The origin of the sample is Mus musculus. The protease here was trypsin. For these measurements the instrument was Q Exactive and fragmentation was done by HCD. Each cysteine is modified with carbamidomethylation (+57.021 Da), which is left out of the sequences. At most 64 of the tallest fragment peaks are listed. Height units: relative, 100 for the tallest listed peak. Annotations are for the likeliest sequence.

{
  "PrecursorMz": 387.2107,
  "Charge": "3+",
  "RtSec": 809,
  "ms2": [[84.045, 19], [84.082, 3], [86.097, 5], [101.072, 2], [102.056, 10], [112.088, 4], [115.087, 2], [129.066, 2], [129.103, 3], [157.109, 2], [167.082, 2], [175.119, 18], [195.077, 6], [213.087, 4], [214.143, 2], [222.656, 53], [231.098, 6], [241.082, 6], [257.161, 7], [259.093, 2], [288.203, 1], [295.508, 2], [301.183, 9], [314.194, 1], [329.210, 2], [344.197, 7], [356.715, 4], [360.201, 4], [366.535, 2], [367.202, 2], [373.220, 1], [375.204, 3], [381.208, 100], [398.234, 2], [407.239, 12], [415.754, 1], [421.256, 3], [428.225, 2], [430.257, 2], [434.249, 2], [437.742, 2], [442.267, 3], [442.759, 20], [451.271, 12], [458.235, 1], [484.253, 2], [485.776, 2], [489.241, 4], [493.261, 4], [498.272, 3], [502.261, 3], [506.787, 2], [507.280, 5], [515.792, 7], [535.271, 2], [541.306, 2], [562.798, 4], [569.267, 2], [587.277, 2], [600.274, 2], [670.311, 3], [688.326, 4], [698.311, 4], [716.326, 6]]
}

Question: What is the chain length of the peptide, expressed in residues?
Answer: It has 9 residues.

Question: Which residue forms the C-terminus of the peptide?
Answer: R (arginine).

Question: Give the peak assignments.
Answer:
ion	m/z
y1 +R	175.12
y3^2 +IR	222.66
y6^2 +TRE	415.75
y7^2 +A	451.27
y7^3	301.18
y8^2 +E	515.79
y8^3	344.20
b2 +EE	259.09
b5 +ATR	587.28
b6 +E	716.33
b8^2 +IR	493.26
y1-H2O	157.11
y2-NH3	314.19
y3-NH3^2	214.14
y5-NH3^2	356.72
y6-NH3^2	407.24
y7-H2O^2	442.27
y7-NH3^2	442.76
y8-H2O^2	506.79
y8-NH3^2	507.28
b2-H2O	241.08
b5-H2O	569.27
b6-H2O	698.31
b8-H2O^2	484.25
a1	102.06
a2	231.10
a6	688.33
precursor-H2O^3	381.21
int(EATR)	458.24
immonium E-H2O	84.05
immonium L/I	86.10
immonium R-NH3	112.09

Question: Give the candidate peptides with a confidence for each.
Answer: EEATREIRR - 99%